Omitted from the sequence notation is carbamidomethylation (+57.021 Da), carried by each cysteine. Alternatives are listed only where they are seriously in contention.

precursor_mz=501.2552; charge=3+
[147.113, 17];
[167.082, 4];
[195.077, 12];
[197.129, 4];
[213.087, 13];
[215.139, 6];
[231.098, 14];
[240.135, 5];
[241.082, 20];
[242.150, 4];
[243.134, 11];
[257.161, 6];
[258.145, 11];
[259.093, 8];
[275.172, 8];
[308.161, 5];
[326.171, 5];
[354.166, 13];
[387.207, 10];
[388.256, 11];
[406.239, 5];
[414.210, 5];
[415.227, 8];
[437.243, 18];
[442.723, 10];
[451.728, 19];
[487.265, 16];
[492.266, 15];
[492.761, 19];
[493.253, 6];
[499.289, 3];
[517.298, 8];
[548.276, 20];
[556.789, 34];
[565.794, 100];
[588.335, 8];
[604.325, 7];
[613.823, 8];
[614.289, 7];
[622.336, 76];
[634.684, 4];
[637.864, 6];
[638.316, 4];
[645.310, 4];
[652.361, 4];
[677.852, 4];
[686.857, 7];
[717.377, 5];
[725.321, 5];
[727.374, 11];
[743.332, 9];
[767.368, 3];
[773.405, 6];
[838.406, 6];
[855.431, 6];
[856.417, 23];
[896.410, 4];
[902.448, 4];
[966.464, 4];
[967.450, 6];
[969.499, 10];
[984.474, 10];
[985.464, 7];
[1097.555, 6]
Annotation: 147.113 y1; 275.172 y2; 388.256 y3; 517.298 y4; 588.335 y5; 717.377 y6; 437.243 y7²⁺; 565.794 y9²⁺; 622.336 y10²⁺; 415.227 y10³⁺; 686.857 y11²⁺; 259.093 b2; 985.464 b8; 257.161 y2-H2O; 258.145 y2-NH3; 499.289 y4-H2O; 492.266 y8-H2O²⁺; 492.761 y8-NH3²⁺; 556.789 y9-H2O²⁺; 613.823 y10-NH3²⁺; 677.852 y11-H2O²⁺; 241.082 b2-H2O; 354.166 b3-H2O; 767.368 b6-H2O; 896.410 b7-H2O; 967.450 b8-H2O; 231.098 a2; 215.139 internal EL-CO; 242.150 internal LQ; 243.134 internal EL; 414.210 internal EQR
Top candidate: EELEQREAELQK (0.99)
Formula: C62H104N18O25; Calculated monoisotopic mass: 1500.7420 Da; Error: +1.2 ppm; Share of listed intensity explained: 63%; Bonds covered: 10 of 11; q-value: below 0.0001; Precursor neutral mass: 1500.744 Da; Order not fixed by the main ion series: E4-Q5

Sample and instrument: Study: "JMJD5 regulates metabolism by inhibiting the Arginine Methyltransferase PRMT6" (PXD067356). The study covers Homo sapiens and Mus musculus. Conditions of this sample: genotype: JMJD5 catalytically dead mutant. Digestion enzyme: trypsin. Run on Orbitrap Fusion Lumos, fragmented with HCD.